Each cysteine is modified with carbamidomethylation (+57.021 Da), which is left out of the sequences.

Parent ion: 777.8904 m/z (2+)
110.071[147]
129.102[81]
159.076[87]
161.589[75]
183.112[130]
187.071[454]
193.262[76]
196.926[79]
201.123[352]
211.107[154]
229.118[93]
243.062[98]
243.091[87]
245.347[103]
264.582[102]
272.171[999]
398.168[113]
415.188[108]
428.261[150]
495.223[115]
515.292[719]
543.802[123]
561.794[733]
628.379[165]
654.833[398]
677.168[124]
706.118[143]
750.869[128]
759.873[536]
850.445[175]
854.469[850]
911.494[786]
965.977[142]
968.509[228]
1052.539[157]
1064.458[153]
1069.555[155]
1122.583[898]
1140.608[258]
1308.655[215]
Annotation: y2 +PR 272.17 | y4 +GV 428.26 | y5 +S 515.29 | y6 +L 628.38 | y8 +PE 854.47 | y9 +G 911.49 | y10 +G 968.51 | y11 +T 1069.56 | y12 +A 1140.61 | b2 +EV 229.12 | y11-NH3 1052.54 | y12-H2O 1122.58 | y12-H2O^2+ 561.79 | y14-H2O 1308.66 | y14-H2O^2+ 654.83 | b2-H2O 211.11 | a2 201.12 | internal TG 159.08 | internal GE 187.07
Suggested sequence: EVGEATGGPELSGVPR (0.99)
Formula: C65H107N19O25
Calculated mass: 1553.7686 Da
Backbone bonds with an ion: 10 of 15
From protein: Brevican core protein (BCAN, Q96GW7)
Location: 564-579
Precursor neutral mass: 1553.766 Da

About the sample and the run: Origin (species): Homo sapiens. For digestion, trypsin was used. Peptide fragmentation: HCD.